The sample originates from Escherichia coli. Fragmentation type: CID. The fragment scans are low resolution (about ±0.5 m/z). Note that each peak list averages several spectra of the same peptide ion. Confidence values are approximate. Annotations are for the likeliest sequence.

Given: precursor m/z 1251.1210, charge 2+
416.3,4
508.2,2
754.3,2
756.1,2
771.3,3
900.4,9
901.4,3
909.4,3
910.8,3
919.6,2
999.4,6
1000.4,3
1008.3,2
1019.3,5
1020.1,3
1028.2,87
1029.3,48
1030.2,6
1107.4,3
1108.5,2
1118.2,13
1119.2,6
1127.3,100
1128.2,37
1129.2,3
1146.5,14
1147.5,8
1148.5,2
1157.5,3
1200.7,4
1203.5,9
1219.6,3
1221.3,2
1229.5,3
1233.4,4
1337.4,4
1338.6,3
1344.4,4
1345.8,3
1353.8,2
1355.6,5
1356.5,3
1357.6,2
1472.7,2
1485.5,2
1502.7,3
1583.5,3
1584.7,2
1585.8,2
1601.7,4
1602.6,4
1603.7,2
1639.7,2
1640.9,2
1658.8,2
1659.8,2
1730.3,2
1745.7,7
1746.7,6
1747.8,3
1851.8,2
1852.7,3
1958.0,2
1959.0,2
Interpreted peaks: 771.3 is y7, 900.4 is y8, 999.4 is y9, 1146.5 is y10, 1472.7 is y13, 1658.8 is y14, 1745.7 is y15, 1958.0 is y17, 1028.2 is y18++, 1127.3 is y20++, 1200.7 is y21++, 1157.5 is b10, 1355.6 is b12, 1502.7 is b13, 1601.7 is b14, 754.3 is y7-NH3, 1118.2 is y20-H2O++, 901.4 is y8 M+1, 1000.4 is y9 M+1, 1147.5 is y10 M+1, 1356.5 is b12 M+1, 1602.6 is b14 M+1, 1659.8 is y14 M+1, 1746.7 is y15 M+1, 1959.0 is y17 M+1
Peptide: TFPTPPDSWQVVFVEQNLPDGK - almost certain, 99%
Modified residues: none | Elemental formula: C116H169N27O35 | Bonds covered: 12 of 21 | Protein's organism: Escherichia coli | Order not fixed by the main ion series: P3-T4, P6-D7, Q16-K22